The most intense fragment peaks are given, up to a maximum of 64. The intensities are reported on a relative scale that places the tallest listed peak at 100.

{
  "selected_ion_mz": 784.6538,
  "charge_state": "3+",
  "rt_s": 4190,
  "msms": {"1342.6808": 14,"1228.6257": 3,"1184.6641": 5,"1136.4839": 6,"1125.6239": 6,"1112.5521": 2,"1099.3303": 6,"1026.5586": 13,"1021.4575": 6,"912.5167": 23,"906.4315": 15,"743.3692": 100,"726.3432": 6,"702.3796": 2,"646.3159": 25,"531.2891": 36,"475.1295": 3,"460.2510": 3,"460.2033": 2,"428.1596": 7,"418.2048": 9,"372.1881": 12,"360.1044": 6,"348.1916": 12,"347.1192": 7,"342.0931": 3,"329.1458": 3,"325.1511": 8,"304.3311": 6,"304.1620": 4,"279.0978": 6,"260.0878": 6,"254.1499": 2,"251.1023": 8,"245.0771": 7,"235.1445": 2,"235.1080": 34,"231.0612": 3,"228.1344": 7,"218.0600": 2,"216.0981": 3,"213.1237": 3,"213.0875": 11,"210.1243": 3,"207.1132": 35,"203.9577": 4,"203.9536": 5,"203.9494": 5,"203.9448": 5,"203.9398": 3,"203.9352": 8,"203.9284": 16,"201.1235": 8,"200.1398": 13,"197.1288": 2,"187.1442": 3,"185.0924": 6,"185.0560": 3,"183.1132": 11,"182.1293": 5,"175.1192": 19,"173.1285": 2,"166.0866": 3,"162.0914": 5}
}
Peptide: SFISSGDYDDEDDYPDLNER
How sure: confident, 99%
Mods: none
Neutral mass: 2350.940 Da
Peak identities: y1 at 175.1192, y2 at 304.1620, y3 at 418.2048, y4 at 531.2891, y5 at 646.3159, y6 at 743.3692, y6^2 at 372.1881, y7 at 906.4315, y8 at 1021.4575, y9 at 1136.4839, b2 at 235.1080, b3 at 348.1916, y6-NH3 at 726.3432, a2 at 207.1132, int. IS-CO at 173.1285, int. IS-H2O at 183.1132, int. PD-CO at 185.0924, int. LN-CO at 200.1398, int. IS at 201.1235, int. PD at 213.0875, int. LN at 228.1344, int. DD at 231.0612, int. DE at 245.0771, int. DY-CO at 251.1023, int. SGD at 260.0878, int. DY at 279.0978, int. DDE-H2O at 342.0931, int. SSGD at 347.1192, int. DDE at 360.1044, int. DDED at 475.1295

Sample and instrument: Proteins were cut into peptides with trypsin. Measurements were performed with Q Exactive as the instrument.